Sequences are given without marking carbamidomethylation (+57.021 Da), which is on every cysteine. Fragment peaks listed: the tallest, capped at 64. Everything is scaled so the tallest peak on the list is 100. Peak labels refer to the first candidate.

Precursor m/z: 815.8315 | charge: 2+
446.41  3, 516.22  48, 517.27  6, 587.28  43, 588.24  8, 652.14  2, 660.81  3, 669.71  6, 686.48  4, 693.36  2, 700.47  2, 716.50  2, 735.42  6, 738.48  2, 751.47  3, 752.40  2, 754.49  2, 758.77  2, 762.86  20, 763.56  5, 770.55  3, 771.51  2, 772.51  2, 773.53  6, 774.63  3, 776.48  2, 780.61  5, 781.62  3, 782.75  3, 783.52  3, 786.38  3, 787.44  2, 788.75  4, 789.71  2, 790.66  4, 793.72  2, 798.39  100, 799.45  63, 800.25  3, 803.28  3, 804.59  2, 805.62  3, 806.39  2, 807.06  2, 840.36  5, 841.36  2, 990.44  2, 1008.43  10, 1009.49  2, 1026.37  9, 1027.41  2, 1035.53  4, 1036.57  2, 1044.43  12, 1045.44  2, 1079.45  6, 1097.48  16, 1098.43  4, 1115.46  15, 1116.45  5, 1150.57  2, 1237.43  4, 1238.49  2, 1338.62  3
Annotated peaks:
y4 516.22
y5 587.28
y6 686.48
y7 773.53
y9 1035.53
y12 1338.62
y13++ 751.47
b9 1044.43
b10 1115.46
b7-H2O 840.36
b9-H2O 1026.37
b10-H2O 1097.48
y4 isotope 517.27
y5 isotope 588.24
y7 isotope 774.63
b7-H2O isotope 841.36
y9 isotope 1036.57
b9 isotope 1045.44
b10-H2O isotope 1098.43
b10 isotope 1116.45
Top candidate: EYTSDDM[+15.9949]SVAPEDR
Est. probability: 99%
Mods: oxidation on M7
Error: +1.2 ppm
Cleavages seen: 7 of 13
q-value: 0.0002
Protein: Brefeldin A-inhibited guanine nucleotide-exchange protein 1 (Arfgef1, G3X9K3)
Position in protein: 1360-1373
Stretches of unproven order: T3-D5, D6-M7, P11-R14

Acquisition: The origin of the sample is Mus musculus. Sample conditions: run type: fraction series; material: brain; extract: whole proteome, in-gel tryptic digest; fraction: 3. Enzyme: trypsin. Fragment spectra were generated by CID and measured on LTQ Orbitrap. Fragments were measured at unit resolution, so match them within 0.5 m/z.